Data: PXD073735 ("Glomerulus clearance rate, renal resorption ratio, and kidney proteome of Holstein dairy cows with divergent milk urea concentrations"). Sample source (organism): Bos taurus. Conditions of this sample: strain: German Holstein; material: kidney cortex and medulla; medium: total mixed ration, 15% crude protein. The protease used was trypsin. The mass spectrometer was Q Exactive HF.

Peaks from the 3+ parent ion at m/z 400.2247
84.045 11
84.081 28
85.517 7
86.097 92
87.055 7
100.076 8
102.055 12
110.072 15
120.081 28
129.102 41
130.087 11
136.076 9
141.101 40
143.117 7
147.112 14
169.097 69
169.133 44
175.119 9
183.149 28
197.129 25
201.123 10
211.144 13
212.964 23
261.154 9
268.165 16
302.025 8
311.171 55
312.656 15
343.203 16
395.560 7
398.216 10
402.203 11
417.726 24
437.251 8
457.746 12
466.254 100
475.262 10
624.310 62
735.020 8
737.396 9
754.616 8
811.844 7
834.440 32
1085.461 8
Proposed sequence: APVPPLPEHGGK (high, 99%)
Calculated monoisotopic mass: 1197.6506 Da; Intensity explained: 80%; Bonds covered: 8 of 11; Peptide ends: one end was not made by the enzyme
Peak annotations: 147.112 y1; 261.154 y3; 398.216 y4; 624.310 y6; 312.656 y6^2; 737.396 y7; 834.440 y8; 417.726 y8^2; 466.254 y9^2; 311.171 y9^3; 169.097 b2; 268.165 b3; 129.102 y1-H2O; 130.087 y1-NH3; 457.746 y9-NH3^2; 141.101 a2; 169.133 internal PV-CO; 183.149 internal PL-CO; 197.129 internal PV; 211.144 internal PL; 84.045 imm. E-H2O; 84.081 imm. K-NH3; 86.097 imm. L/I; 102.055 imm. E; 110.072 imm. H